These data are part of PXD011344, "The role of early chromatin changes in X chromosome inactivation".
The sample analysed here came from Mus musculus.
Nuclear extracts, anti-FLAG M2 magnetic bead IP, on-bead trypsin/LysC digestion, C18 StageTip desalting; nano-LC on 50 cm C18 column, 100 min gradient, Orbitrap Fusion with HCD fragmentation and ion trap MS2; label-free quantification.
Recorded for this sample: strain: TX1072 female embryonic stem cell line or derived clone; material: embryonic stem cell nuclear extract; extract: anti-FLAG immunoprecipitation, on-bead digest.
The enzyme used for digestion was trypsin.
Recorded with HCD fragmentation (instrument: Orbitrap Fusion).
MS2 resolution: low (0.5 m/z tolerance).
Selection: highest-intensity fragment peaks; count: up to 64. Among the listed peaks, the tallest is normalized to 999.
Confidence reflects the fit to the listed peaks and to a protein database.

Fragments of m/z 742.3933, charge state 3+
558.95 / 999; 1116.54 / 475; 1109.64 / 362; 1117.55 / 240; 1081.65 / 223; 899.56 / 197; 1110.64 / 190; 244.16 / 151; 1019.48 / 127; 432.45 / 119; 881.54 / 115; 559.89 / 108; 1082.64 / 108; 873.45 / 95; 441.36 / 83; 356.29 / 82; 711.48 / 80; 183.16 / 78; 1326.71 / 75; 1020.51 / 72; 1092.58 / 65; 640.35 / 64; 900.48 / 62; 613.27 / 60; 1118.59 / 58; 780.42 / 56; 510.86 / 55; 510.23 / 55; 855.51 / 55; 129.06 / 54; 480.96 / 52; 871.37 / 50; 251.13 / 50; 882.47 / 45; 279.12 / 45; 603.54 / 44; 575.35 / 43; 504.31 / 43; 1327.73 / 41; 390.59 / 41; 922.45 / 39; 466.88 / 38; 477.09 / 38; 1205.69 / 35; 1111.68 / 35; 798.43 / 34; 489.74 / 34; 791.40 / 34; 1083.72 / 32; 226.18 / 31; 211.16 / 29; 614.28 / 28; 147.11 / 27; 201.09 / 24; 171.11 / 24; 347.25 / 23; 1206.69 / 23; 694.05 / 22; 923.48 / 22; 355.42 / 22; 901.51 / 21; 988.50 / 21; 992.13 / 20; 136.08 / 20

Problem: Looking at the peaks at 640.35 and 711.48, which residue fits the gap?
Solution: Gap 71.13: alanine (A), residue mass 71.04.

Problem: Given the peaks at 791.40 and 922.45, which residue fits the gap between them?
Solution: The gap is 131.05, which matches methionine (M), residue mass 131.04.

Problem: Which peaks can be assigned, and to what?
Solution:
147.11 y1 +K
244.16 y2 +P
504.31 y4 +PY
575.35 y5 +A
791.40 y7 +SE
922.45 y8 +M
1019.48 y9 +P
1116.54 y10 +P
558.95 y10^2+
1326.71 y12 +PI
640.35 b6
711.48 b7 +A
356.29 b7^2+
798.43 b8 +S
899.56 b9 +T
1109.64 b11 +PI
226.18 y2-H2O
211.16 b2-NH3
780.42 b8-H2O
881.54 b9-H2O
441.36 b9-H2O^2+
489.74 b10-H2O^2+
1092.58 b11-NH3
1081.65 a11
136.08 Y immonium
923.48 y8 M+1
1020.51 y9 M+1
1110.64 b11 M+1
1117.55 y10 M+1
1327.73 y12 M+1

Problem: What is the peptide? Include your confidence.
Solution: ARTPTLASTPIPPMSEAPYPK
Confidence in the match: 99%
Next best: none

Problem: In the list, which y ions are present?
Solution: y1, y2, y4, y5, y7, y8, y9, y10 and y12.

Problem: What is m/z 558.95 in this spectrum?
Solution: Ion y10^2+ is the peak at m/z 558.95: the last 10 residues (PPMSEAPYPK), charge 2+.

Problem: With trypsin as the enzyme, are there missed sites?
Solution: After R2; 1 in total.